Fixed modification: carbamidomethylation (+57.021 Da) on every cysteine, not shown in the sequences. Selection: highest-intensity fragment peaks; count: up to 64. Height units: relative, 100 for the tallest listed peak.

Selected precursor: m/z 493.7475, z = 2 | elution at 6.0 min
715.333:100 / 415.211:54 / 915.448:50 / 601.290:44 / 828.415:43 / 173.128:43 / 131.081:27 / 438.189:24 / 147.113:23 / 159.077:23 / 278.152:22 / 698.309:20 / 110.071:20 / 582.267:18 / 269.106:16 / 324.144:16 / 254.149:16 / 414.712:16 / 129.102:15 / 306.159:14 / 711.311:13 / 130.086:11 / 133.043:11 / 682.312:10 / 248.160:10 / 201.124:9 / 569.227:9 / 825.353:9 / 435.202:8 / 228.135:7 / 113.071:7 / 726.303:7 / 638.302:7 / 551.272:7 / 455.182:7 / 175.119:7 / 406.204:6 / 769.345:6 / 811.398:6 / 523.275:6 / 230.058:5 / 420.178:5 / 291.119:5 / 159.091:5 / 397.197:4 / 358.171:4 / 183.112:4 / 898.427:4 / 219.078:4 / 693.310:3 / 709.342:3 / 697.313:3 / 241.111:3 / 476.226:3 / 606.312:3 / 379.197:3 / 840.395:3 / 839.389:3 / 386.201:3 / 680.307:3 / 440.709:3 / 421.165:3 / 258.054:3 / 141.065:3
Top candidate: ASLNWHMK - 99%
Modifications: none
Formula: C44H67N13O11S
Theoretical neutral mass: 985.4804 Da
Precursor mass error: +0.1 ppm
Cleavages seen: 7 of 7
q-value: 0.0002
Measured neutral mass: 985.480 Da
What each peak is:
715.333:100 (y5) / 415.211:54 (y3) / 915.448:50 (y7) / 601.290:44 (y4) / 828.415:43 (y6) / 173.128:43 (SL-CO internal) / 131.081:27 (a2) / 438.189:24 (NWH internal) / 147.113:23 (y1) / 159.077:23 (b2) / 278.152:22 (y2) / 698.309:20 (y5-NH3) / 110.071:20 (Imm-H) / 582.267:18 (unknown) / 269.106:16 (HM internal) / 324.144:16 (WH internal) / 254.149:16 (b3-H2O) / 414.712:16 (y6++) / 129.102:15 (y1-H2O) / 306.159:14 (unknown) / 711.311:13 (unknown) / 130.086:11 (y1-NH3) / 133.043:11 (unknown) / 682.312:10 (unknown) / 248.160:10 (unknown) / 201.124:9 (SL internal) / 569.227:9 (NWHM internal) / 825.353:9 (unknown) / 435.202:8 (unknown) / 228.135:7 (LN internal) / 113.071:7 (unknown) / 726.303:7 (unknown) / 638.302:7 (unknown) / 551.272:7 (LNWH internal) / 455.182:7 (WHM internal) / 175.119:7 (unknown) / 406.204:6 (y6-NH3++) / 769.345:6 (unknown) / 811.398:6 (y6-NH3) / 523.275:6 (unknown) / 230.058:5 (unknown) / 420.178:5 (unknown) / 291.119:5 (unknown) / 159.091:5 (Imm-W) / 397.197:4 (unknown) / 358.171:4 (y5++) / 183.112:4 (SL-H2O internal) / 898.427:4 (y7-NH3) / 219.078:4 (unknown) / 693.310:3 (unknown) / 709.342:3 (b6) / 697.313:3 (unknown) / 241.111:3 (HM-CO internal) / 476.226:3 (unknown) / 606.312:3 (unknown) / 379.197:3 (unknown) / 840.395:3 (unknown) / 839.389:3 (unknown) / 386.201:3 (b4) / 680.307:3 (unknown) / 440.709:3 (unknown) / 421.165:3 (unknown) / 258.054:3 (unknown) / 141.065:3 (b2-H2O)

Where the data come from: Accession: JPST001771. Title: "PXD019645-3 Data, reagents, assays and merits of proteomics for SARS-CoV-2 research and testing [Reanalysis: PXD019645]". Proteolytic enzyme: trypsin. Spectrometer: Orbitrap Fusion Lumos.